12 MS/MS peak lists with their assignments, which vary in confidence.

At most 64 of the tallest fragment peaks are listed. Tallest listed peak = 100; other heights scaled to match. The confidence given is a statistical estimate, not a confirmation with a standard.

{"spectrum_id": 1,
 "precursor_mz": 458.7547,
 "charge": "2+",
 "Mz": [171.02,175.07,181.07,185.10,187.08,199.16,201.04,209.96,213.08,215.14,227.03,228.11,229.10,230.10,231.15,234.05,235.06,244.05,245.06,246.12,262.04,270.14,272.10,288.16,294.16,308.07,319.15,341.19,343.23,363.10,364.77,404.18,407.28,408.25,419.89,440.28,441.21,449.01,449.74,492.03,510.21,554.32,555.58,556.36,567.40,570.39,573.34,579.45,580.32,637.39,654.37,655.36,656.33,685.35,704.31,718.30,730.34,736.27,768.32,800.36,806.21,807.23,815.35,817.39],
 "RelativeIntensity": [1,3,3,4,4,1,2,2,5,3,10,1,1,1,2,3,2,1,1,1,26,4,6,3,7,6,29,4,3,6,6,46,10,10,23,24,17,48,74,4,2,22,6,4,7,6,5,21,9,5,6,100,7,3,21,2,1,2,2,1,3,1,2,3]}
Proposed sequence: TC[+57.0215]TFILR[+6.0201], probability 99%
Modified residues: carbamidomethylation on C2 and a heavy SILAC label on R7; Explained intensity: 48%; Cleavages seen: 6 of 6; Order not shown by the fragments: none
Ions assigned: 181.07 (y1), 234.05 (a2), 244.05 (b2-18), 262.04 (b2), 294.16 (y2), 319.15 (y5-18^2), 363.10 (b3), 407.28 (y3), 408.25 (y6^2), 449.74 (prec-18^2), 510.21 (b4), 554.32 (y4), 637.39 (y5-18), 655.36 (y5), 656.33 (y5+i), 718.30 (b6-18), 736.27 (b6), 815.35 (y6)

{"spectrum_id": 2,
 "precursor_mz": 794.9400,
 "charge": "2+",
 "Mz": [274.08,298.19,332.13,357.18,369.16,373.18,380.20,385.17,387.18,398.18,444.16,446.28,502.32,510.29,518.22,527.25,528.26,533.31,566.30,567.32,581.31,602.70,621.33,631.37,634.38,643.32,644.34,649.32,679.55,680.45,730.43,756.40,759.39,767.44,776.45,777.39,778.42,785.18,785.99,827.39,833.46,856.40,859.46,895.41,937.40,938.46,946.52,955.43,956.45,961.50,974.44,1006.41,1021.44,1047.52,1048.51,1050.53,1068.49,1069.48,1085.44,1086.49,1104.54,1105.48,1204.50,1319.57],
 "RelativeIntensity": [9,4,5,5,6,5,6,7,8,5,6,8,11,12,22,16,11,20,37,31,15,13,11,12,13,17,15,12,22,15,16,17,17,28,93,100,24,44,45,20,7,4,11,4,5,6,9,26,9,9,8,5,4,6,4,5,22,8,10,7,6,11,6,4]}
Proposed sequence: GLVDK[+8.0142]LQALTGNEGR[+10.0083], probability 99%
Modified residues: a heavy SILAC label on K5 and a heavy SILAC label on R15; Explained intensity: 24%; Cleavages seen: 8 of 14; Order not shown by the fragments: G1-D4, N12-R15
Ions assigned: 357.18 (a4), 385.17 (b4), 634.38 (b6), 643.32 (y6), 756.40 (y7), 785.99 (prec-18^2), 827.39 (y8), 833.46 (b8), 937.40 (y9-18), 938.46 (y9-17), 946.52 (b9), 955.43 (y9), 956.45 (y9+i), 1047.52 (b10), 1048.51 (b10+i), 1050.53 (y10-18), 1068.49 (y10), 1069.48 (y10+i), 1104.54 (b11)

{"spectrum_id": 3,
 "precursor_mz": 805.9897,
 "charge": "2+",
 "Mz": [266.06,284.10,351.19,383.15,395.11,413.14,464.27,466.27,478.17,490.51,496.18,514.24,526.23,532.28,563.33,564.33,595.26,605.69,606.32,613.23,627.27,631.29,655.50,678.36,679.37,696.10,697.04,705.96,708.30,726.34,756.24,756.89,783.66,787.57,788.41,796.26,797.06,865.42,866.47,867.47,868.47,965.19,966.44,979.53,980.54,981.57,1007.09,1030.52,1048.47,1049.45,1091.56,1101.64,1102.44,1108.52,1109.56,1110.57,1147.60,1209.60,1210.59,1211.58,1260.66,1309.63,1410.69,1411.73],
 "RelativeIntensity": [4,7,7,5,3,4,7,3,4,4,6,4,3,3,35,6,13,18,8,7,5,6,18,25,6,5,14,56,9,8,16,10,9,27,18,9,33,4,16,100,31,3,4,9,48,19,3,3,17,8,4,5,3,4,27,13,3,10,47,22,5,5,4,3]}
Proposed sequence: VTTVTEIGK[+4.0251]DVIGLR[+6.0201], probability 99%
Modified residues: a SILAC label on K9 and a heavy SILAC label on R15; Explained intensity: 75%; Cleavages seen: 11 of 14; Order not shown by the fragments: G8-K9, G13-R15
Ions assigned: 284.10 (b3-18), 351.19 (y3), 383.15 (b4-18), 464.27 (y4), 563.33 (y5), 564.33 (y5+i), 605.69 (y11^2), 613.23 (b6-18), 631.29 (b6), 655.50 (y12^2), 678.36 (y6), 679.37 (y6+i), 697.04 (y13-18^2), 705.96 (y13^2), 726.34 (b7-18), 756.24 (y14^2), 797.06 (prec-18^2), 867.47 (y8), 868.47 (y8+i), 980.54 (y9), 981.57 (y9+i), 1030.52 (b10-18), 1048.47 (b10), 1049.45 (b10+i), 1091.56 (y10-18), 1109.56 (y10), 1110.57 (y10+i), 1147.60 (b11), 1210.59 (y11), 1211.58 (y11+i), 1260.66 (b12), 1309.63 (y12), 1410.69 (y13), 1411.73 (y13+i)

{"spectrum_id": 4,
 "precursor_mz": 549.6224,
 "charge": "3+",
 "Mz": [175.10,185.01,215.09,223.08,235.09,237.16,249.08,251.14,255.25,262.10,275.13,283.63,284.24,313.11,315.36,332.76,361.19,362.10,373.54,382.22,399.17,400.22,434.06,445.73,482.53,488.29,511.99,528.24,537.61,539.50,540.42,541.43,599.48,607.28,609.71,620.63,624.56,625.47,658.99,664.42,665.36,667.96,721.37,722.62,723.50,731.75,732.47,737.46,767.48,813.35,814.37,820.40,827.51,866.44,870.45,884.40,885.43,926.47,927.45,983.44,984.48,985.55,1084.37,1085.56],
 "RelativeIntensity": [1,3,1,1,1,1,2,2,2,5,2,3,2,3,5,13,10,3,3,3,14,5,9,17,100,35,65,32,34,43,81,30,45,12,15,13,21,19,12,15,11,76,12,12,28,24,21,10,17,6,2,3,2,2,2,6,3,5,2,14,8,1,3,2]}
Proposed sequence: LAQHITYVH[+57.0215]QHSR, probability 60%; or LAQH[+57.0215]ITYVHQHSR, probability 5%
Ions assigned under the best match: 175.10 (y1), 185.01 (b2), 262.10 (y2), 313.11 (b3), 332.76 (b6^2), 361.19 (y5^2), 382.22 (y3-17), 399.17 (y3), 400.22 (y3+i), 445.73 (y10^3), 488.29 (y11^3), 511.99 (y12^3), 599.48 (y9^2), 658.99 (y10-18^2), 664.42 (b6), 667.96 (y10^2), 721.37 (y5), 731.75 (y11^2), 767.48 (y12^2), 820.40 (y6), 827.51 (b7), 926.47 (b8), 927.45 (b8+i), 983.44 (y7), 984.48 (y7+i), 1084.37 (y8), 1085.56 (y8+i)

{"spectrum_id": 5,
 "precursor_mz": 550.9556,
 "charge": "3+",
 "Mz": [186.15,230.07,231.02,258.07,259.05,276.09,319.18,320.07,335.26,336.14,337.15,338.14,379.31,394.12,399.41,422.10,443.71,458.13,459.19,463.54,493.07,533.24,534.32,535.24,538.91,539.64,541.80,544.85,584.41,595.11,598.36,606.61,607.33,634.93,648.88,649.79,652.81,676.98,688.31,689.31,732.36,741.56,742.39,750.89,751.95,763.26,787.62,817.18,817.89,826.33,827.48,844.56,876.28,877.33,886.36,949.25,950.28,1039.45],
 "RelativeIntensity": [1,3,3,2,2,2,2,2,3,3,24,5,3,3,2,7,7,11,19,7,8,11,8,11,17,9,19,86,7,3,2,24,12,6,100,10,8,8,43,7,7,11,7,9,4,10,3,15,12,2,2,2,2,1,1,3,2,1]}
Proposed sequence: QFYINVER[+6.0201]EEWK[+4.0251], probability 99%
Modified residues: a heavy SILAC label on R8 and a SILAC label on K12; Explained intensity: 56%; Cleavages seen: 8 of 11; Order not shown by the fragments: Q1-F2, I4-N5
Ions assigned: 258.07 (b2-18), 276.09 (b2), 319.18 (y2-18), 337.15 (y2), 379.31 (y5^2), 422.10 (b3-17), 443.71 (y6^2), 493.07 (y7^2), 535.24 (b4-17), 544.85 (prec-18^3), 584.41 (b9-18^2), 595.11 (y4), 606.61 (y9^2), 648.88 (b10-18^2), 688.31 (y10^2), 750.89 (b11^2)

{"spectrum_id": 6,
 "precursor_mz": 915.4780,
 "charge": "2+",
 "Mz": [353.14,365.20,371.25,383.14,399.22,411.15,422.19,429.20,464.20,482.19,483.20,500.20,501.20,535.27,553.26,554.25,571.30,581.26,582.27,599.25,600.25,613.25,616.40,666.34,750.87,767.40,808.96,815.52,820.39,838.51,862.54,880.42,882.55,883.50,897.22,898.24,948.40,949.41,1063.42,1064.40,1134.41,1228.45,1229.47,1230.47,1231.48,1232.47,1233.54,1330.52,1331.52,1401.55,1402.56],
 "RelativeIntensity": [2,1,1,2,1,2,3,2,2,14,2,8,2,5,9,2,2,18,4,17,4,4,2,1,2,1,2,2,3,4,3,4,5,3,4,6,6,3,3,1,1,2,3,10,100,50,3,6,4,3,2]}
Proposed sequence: TVEVAVPADPANLDSEAK[+4.0251], probability 99%
Modified residues: a SILAC label on K18; Explained intensity: 80%; Cleavages seen: 7 of 17; Order not shown by the fragments: T1-V4, P7-A8, P10-N12, D14-K18
Ions assigned: 411.15 (b4-18), 482.19 (b5-18), 483.20 (b5-18+i), 500.20 (b5), 501.20 (b5+i), 535.27 (y5-18), 553.26 (y5), 554.25 (y5+i), 571.30 (a6), 581.26 (b6-18), 582.27 (b6-18+i), 599.25 (b6), 600.25 (b6+i), 666.34 (y6), 882.55 (b9), 883.50 (b9+i), 948.40 (y9), 949.41 (y9+i), 1063.42 (y10), 1064.40 (y10+i), 1231.48 (y12), 1232.47 (y12+i), 1330.52 (y13), 1331.52 (y13+i), 1401.55 (y14), 1402.56 (y14+i)

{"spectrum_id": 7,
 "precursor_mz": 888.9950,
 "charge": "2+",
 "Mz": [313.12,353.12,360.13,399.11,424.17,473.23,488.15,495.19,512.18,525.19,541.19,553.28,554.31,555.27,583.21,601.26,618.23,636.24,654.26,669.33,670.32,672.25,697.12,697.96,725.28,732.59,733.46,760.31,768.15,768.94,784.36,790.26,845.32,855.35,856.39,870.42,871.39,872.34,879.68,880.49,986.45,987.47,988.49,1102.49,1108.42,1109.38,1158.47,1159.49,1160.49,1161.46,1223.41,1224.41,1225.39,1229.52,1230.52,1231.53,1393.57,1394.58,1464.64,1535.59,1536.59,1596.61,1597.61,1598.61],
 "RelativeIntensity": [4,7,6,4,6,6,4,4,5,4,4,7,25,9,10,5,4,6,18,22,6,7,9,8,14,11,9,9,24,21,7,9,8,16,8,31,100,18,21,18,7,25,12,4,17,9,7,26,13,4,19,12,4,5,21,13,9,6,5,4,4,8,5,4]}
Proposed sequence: LQAAYAGDK[+4.0251]ADDIQK[+4.0251]R[+6.0201], probability 99%
Modified residues: a SILAC label on K9, a SILAC label on K15 and a heavy SILAC label on R16; Explained intensity: 50%; Cleavages seen: 11 of 15; Order not shown by the fragments: L1-Q2, I13-K15
Ions assigned: 424.17 (y3-17), 554.31 (y4), 555.27 (y4+i), 601.26 (b6-17), 618.23 (b6), 669.33 (y5), 670.32 (y5+i), 697.12 (y12^2), 768.15 (y14^2), 784.36 (y6), 790.26 (b8), 855.35 (y7), 856.39 (y7+i), 879.68 (prec-18^2), 987.47 (y8), 988.49 (y8+i), 1102.49 (y9), 1108.42 (b11), 1109.38 (b11+i), 1159.49 (y10), 1160.49 (y10+i), 1223.41 (b12), 1224.41 (b12+i), 1230.52 (y11), 1231.53 (y11+i), 1393.57 (y12), 1394.58 (y12+i), 1535.59 (y14), 1536.59 (y14+i), 1596.61 (b15), 1597.61 (b15+i)

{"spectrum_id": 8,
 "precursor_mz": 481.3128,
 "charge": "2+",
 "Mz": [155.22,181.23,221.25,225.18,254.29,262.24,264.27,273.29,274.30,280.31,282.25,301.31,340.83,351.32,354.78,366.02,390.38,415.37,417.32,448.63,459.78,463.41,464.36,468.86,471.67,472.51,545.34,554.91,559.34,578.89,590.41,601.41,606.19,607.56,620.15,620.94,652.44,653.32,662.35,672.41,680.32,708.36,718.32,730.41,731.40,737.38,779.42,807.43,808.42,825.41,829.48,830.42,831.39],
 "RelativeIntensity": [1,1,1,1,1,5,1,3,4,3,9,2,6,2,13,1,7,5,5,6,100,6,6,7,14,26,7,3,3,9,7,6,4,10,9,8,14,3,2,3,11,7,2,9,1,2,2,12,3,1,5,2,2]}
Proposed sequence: K[+4.0251]VEHLAVR[+6.0201], probability 90%
Modified residues: a SILAC label on K1 and a heavy SILAC label on R8; Explained intensity: 17%; Cleavages seen: 5 of 7; Order not shown by the fragments: H4-L5, V7-R8
Ions assigned: 262.24 (y2-18), 280.31 (y2), 351.32 (y3), 415.37 (y7^2), 472.51 (prec-18^2), 601.41 (y5), 730.41 (y6), 731.40 (y6+i), 829.48 (y7), 830.42 (y7+i)

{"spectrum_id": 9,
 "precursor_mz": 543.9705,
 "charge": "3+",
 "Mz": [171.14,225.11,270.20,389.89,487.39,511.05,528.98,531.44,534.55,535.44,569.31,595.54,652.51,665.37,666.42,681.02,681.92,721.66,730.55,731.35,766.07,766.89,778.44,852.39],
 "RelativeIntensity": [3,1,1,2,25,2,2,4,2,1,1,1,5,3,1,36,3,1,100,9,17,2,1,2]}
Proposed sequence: VAVGNQPADIGYK[+57.0215]IK, probability 65%; or VAVGNQPADIGYKIK[+57.0215], probability 5%
Ions assigned under the best match: 171.14 (b2), 270.20 (b3), 389.89 (y6^2), 487.39 (y13^3), 511.05 (y14^3), 531.44 (y9^2), 569.31 (b6), 652.51 (y11^2), 665.37 (y5), 681.02 (y12^2), 730.55 (y13^2), 766.07 (y14^2), 778.44 (y6), 852.39 (b9)

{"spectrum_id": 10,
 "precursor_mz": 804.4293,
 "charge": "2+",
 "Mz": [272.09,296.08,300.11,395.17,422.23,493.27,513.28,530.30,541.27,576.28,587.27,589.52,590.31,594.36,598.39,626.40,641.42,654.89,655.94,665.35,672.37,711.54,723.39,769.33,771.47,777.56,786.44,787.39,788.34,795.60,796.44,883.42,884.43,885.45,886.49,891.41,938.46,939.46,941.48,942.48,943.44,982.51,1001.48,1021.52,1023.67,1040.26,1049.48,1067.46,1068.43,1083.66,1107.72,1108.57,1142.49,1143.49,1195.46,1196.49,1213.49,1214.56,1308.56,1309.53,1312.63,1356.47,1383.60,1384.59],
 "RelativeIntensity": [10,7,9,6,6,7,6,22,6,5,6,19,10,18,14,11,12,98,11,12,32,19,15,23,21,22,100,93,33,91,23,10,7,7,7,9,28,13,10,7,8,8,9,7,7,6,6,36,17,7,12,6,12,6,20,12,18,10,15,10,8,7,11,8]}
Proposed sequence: SHAVAC[+57.0215]VNQFIISR[+6.0201], probability 90%
Modified residues: carbamidomethylation on C6 and a heavy SILAC label on R14; Explained intensity: 25%; Cleavages seen: 8 of 13; Order not shown by the fragments: S1-H2, F10-R14
Ions assigned: 296.08 (b3), 395.17 (b4), 598.39 (y10-18^2 or a6), 626.40 (b6), 641.42 (y5), 769.33 (y6), 795.60 (prec-18^2), 883.42 (y7), 884.43 (y7+i), 982.51 (y8), 1142.49 (y9), 1143.49 (y9+i), 1195.46 (y10-18), 1196.49 (y10-18+i), 1213.49 (y10), 1214.56 (y10+i), 1383.60 (y12), 1384.59 (y12+i)

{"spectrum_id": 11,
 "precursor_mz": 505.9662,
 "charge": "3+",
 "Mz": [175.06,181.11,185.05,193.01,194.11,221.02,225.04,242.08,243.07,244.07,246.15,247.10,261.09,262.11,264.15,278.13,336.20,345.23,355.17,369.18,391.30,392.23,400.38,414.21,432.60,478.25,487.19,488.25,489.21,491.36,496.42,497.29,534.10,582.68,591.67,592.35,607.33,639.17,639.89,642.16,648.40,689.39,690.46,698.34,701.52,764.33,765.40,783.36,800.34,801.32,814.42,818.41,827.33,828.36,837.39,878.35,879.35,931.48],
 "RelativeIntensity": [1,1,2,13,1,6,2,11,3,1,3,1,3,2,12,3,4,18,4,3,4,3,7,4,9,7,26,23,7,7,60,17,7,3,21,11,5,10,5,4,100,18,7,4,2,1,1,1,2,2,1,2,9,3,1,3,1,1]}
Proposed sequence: GYLDK[+8.0142]LEPSK[+8.0142]ITK[+8.0142], probability 99%
Modified residues: a heavy SILAC label on K5, a heavy SILAC label on K10 and a heavy SILAC label on K13; Explained intensity: 52%; Cleavages seen: 7 of 12; Order not shown by the fragments: G1-Y2, D4-K5, S9-K10, I11-K13
Ions assigned: 185.05 (y3^2), 193.01 (a2), 221.02 (b2), 345.23 (y6^2), 369.18 (y3), 414.21 (b7^2), 432.60 (y11^3), 487.19 (y12^3 or y4-18), 591.67 (y10^2), 592.35 (y5), 648.40 (y11^2), 689.39 (y6), 690.46 (y6+i), 698.34 (b6), 818.41 (y7), 827.33 (b7), 828.36 (b7+i), 931.48 (y8)

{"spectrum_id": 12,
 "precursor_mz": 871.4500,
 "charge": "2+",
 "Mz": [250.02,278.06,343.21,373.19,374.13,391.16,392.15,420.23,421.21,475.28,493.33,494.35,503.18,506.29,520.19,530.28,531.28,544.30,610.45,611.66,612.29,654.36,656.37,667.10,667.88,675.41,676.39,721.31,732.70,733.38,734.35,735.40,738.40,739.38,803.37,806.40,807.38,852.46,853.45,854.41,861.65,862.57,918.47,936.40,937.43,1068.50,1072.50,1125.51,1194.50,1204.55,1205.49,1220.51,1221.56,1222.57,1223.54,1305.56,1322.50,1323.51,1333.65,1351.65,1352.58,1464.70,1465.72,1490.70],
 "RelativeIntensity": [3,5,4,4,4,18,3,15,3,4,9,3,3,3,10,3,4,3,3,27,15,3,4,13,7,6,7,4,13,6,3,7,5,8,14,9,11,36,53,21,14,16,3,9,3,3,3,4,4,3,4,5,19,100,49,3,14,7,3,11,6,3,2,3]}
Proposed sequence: NYLEPGK[+4.0251]EC[+57.0215]VQPATK[+4.0251], probability 90%
Modified residues: a SILAC label on K7, carbamidomethylation on C9 and a SILAC label on K15; Explained intensity: 58%; Cleavages seen: 10 of 14; Order not shown by the fragments: N1-Y2, C9-V10, P12-A13, T14-K15
Ions assigned: 250.02 (a2), 278.06 (b2), 373.19 (b3-18), 391.16 (b3), 392.15 (b3+i), 420.23 (y4), 421.21 (y4+i), 503.18 (b4-17), 520.19 (b4), 530.28 (y5-18), 531.28 (y5-17), 611.66 (y11^2), 656.37 (b6-18), 676.39 (y12^2), 732.70 (y13^2), 806.40 (b7), 807.38 (y7), 862.57 (prec-18^2), 936.40 (y8), 937.43 (y8+i), 1068.50 (y9), 1125.51 (y10), 1194.50 (b10), 1204.55 (y11-18), 1222.57 (y11), 1223.54 (y11+i), 1305.56 (b11-17), 1322.50 (b11), 1323.51 (b11+i), 1333.65 (y12-18), 1351.65 (y12), 1352.58 (y12+i), 1464.70 (y13), 1465.72 (y13+i), 1490.70 (b13)

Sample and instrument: The sample was taken from Homo sapiens. The study searches for cellular proteins that bind the interferon-induced antiviral protein MX2 in human 293T cells. Tagged MX2, MX1, the MX2 R11-13A mutant, GFP or GFP fused to the MX2 amino-terminal domain, or empty vector were over-expressed in cells labelled by 3-plex SILAC, affinity purified, pooled and compared by binding protein ratios. Protease used: trypsin. Acquisition was done on LTQ Orbitrap Velos. Fragment tolerance: 0.5 m/z.